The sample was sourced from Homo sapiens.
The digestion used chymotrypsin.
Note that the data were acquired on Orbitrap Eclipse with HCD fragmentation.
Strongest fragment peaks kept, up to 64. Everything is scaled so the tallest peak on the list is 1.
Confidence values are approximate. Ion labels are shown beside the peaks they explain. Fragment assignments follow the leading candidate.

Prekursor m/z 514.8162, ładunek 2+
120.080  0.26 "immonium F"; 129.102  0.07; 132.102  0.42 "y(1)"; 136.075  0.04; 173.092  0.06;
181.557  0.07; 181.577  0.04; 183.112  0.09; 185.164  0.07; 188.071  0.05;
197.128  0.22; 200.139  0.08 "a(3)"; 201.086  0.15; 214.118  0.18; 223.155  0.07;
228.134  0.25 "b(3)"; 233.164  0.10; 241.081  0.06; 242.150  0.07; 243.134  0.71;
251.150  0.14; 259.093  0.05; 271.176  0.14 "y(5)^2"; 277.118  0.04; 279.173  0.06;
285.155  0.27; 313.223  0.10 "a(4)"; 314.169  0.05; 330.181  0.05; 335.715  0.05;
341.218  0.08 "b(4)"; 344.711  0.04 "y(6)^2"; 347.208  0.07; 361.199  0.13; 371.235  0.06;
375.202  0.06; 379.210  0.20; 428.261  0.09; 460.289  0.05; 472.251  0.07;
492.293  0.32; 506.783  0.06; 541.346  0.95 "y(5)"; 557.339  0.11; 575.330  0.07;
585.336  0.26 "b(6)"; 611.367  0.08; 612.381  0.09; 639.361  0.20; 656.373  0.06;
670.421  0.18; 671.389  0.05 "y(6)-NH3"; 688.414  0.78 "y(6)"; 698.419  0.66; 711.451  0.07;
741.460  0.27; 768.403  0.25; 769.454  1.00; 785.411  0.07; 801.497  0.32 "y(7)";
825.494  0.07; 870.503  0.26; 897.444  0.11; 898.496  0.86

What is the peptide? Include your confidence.
1. AGVIFPVGRL, probability 99%

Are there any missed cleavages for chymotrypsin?
There are none.

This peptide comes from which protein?
Core histone macro-H2A.2 (MACROH2A2, Q9P0M6), residues 19 to 28.